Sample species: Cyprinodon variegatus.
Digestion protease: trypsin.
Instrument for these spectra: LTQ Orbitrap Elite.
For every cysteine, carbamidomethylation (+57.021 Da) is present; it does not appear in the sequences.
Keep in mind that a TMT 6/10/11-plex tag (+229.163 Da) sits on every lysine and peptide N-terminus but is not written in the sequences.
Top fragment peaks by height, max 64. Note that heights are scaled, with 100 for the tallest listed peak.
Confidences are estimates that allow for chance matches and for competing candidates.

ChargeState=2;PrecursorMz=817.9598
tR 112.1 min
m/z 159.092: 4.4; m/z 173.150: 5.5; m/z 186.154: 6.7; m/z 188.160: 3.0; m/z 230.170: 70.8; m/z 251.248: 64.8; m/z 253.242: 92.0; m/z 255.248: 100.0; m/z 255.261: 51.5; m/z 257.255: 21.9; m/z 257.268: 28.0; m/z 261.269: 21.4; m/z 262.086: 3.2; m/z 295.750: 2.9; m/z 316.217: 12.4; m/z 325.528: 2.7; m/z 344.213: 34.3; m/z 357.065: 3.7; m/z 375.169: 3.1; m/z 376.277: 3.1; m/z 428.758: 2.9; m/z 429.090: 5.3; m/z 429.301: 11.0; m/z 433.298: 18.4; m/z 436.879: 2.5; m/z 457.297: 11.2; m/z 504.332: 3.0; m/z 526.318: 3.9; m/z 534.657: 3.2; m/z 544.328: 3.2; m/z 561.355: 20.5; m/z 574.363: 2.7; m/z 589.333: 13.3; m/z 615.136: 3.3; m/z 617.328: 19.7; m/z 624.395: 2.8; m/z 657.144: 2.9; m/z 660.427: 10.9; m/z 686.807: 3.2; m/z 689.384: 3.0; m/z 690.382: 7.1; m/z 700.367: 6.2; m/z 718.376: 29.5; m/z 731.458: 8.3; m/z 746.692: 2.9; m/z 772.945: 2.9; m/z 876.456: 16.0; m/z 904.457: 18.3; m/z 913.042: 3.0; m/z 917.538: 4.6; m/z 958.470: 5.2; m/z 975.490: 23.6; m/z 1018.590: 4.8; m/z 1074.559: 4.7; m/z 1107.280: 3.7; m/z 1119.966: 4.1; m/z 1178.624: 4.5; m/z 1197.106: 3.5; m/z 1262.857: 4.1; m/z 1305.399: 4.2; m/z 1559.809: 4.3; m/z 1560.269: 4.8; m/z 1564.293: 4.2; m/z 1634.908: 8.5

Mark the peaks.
[(159.09, "imm. W"), (230.17, "whole tag"), (316.22, "a1"), (344.21, "b1"), (375.17, "int LCT"), (376.28, "y1"), (429.30, "a2"), (433.30, "y2"), (457.30, "b2"), (544.33, "y3-NH3"), (561.36, "y3"), (589.33, "a3"), (617.33, "b3"), (660.43, "y4"), (690.38, "a4"), (700.37, "b4-H2O"), (718.38, "b4"), (731.46, "y5"), (876.46, "a5"), (904.46, "b5"), (917.54, "y6"), (958.47, "b6-NH3"), (975.49, "b6"), (1018.59, "y7"), (1074.56, "b7"), (1178.62, "y8"), (1634.91, "prec")]

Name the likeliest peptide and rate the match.
NLCTWAVQGK
Conf.: very strong, 99%

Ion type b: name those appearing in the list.
b1, b2, b3, b4, b5, b6 and b7.

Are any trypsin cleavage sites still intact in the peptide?
No, none.

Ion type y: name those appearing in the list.
y1, y2, y3, y4, y5, y6, y7 and y8.